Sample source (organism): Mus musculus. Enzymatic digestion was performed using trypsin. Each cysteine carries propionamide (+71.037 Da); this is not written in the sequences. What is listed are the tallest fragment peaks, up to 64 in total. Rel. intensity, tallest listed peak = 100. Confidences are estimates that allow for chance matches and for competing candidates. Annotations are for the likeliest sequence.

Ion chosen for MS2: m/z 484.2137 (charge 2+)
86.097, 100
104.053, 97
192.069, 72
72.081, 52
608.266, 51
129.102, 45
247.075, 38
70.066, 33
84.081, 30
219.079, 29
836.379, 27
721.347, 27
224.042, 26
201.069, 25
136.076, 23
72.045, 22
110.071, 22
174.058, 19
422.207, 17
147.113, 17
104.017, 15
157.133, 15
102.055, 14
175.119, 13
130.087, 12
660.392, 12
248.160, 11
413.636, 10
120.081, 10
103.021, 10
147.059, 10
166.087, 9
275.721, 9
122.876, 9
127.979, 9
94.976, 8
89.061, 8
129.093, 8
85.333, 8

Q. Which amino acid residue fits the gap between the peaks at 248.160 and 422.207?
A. Difference 174.047, in line with cysteine (C) with propionamide (residue mass 174.046).

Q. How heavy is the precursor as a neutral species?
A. By the relation M = (m/z − 1.00728) × 2, M is 966.413 Da.

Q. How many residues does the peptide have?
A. Peptide length = 8 residues.

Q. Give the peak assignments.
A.
imm K-NH3: 84.081
imm L/I: 86.097
imm E: 102.055
imm M: 104.053
y1-H2O: 129.102
y1-NH3: 130.087
y1: 147.113
a2: 219.079
b2: 247.075
y2: 248.160
y3: 422.207
y5: 608.266
y6: 721.347
y7: 836.379

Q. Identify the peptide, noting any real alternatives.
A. MDLGECTK, 0.99

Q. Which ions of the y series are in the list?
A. y1, y2, y3, y5, y6 and y7.